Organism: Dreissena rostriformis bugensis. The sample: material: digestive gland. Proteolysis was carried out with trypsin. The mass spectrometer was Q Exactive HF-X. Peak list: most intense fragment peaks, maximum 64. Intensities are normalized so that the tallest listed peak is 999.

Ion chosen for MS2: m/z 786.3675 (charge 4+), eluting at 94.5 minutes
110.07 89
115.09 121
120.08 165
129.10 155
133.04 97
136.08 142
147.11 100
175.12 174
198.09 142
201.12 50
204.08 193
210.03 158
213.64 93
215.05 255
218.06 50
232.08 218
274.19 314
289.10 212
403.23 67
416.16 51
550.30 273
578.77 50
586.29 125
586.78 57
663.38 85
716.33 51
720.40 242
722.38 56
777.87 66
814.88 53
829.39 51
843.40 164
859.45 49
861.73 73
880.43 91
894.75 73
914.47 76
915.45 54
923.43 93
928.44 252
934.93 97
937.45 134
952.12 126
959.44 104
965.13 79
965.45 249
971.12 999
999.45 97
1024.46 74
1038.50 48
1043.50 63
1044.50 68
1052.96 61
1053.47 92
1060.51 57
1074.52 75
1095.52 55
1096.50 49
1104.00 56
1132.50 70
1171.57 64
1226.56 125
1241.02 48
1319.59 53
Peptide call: not identified
Measured neutral mass: 3141.441 Da